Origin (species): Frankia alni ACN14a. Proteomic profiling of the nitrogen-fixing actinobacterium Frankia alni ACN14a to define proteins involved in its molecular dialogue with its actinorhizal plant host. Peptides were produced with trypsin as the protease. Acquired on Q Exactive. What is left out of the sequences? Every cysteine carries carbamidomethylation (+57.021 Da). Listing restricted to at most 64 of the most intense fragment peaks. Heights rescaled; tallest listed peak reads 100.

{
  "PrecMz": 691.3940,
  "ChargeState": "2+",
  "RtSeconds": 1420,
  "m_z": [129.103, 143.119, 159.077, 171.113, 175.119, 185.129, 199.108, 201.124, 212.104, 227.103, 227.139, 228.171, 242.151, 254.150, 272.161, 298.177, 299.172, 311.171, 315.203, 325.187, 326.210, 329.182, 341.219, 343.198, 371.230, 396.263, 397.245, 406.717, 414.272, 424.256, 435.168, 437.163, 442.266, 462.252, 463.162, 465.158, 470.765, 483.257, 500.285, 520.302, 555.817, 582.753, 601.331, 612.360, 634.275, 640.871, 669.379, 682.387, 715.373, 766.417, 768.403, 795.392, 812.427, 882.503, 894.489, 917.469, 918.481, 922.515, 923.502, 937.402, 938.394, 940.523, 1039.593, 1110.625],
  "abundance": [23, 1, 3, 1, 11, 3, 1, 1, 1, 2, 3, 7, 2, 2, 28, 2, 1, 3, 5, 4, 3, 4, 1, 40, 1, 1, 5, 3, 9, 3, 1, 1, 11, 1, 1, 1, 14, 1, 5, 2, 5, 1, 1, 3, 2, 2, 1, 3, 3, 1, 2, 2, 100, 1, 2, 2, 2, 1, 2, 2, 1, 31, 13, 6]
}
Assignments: {"internal GL-CO": 143.119, "b2+": 159.077, "internal GL": 171.113, "y1+": 175.119, "internal LA": 185.129, "internal TP": 199.108, "internal PN": 212.104, "internal VK": 228.171, "internal GLA": 242.151, "b3-H2O+": 254.150, "b3+": 272.161, "internal TPV": 298.177, "a4+": 315.203, "b4-H2O+": 325.187, "internal GLAV": 341.219, "b4+": 343.198, "internal AVKP": 396.263, "y7++": 406.717, "a5+": 414.272, "b5-H2O+": 424.256, "b5+": 442.266, "y8-NH3++": 462.252, "y8++": 470.765, "y4-NH3+": 483.257, "y4+": 500.285, "y9++": 520.302, "y10++": 555.817, "y5+": 601.331, "y11++": 612.360, "y12++": 640.871, "precursor-H2O++": 682.387, "y6+": 715.373, "y7+": 812.427, "b9+": 882.503, "y8-H2O+": 922.515, "y8-NH3+": 923.502, "y8+": 940.523, "y9+": 1039.593, "y10+": 1110.625}
Hits:
- TGLAVKPNTPVER [confident]
Molecular formula: C60H104N18O19
Theoretical neutral mass: 1380.7725 Da
Precursor mass error: +0.7 ppm
Share of listed intensity explained: 83%
Protein match: Ribulose-phosphate 3-epimerase (rpe, Q0RF91)
Location: 111-123
Precursor neutral mass: 1380.773 Da